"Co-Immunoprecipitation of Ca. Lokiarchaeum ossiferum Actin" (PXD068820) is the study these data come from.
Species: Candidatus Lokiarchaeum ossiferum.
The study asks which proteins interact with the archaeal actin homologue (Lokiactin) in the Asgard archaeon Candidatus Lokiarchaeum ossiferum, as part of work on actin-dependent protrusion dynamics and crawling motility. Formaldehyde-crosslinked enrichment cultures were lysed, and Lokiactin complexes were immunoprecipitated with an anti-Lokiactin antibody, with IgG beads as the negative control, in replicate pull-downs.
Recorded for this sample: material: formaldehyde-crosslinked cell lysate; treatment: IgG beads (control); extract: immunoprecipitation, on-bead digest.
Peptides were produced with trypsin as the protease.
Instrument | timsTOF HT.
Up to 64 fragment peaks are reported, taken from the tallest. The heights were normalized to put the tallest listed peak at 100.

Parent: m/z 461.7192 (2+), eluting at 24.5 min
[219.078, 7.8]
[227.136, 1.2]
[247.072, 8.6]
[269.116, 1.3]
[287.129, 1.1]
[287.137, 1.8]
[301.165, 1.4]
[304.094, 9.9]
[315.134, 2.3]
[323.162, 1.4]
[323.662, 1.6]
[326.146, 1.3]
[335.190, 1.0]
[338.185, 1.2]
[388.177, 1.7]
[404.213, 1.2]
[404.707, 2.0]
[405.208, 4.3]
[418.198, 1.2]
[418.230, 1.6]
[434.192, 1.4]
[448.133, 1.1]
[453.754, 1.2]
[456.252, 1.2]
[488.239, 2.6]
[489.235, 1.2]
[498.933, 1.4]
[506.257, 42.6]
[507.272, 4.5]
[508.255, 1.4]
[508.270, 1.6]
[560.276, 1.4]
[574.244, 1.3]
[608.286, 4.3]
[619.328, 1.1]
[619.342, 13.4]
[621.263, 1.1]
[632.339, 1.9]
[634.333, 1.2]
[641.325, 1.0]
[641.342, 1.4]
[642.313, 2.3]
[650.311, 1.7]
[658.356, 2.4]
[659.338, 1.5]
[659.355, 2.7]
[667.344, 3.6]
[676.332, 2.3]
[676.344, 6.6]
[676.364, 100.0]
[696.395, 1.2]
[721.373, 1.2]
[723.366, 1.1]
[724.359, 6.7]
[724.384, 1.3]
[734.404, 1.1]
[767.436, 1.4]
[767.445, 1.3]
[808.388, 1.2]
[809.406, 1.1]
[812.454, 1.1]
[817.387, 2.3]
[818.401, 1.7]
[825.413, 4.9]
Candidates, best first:
1) DMGITTER | 0.99
PTMs: none; Bond coverage: 5 of 7; Precursor neutral mass: 921.424 Da; Order not fixed by the main ion series: T6-R8
What each peak is:
ion	m/z
a2	219.078
b2	247.072
y2-NH3	287.137
y5-H2O 2+	301.165
b3	304.094
y3-NH3	388.177
y7 2+	404.213
y3	405.208
y4-H2O	488.239
y4-NH3	489.235
y4	506.257
y5	619.342
y6-H2O	658.356
y6-NH3	659.338
y6	676.364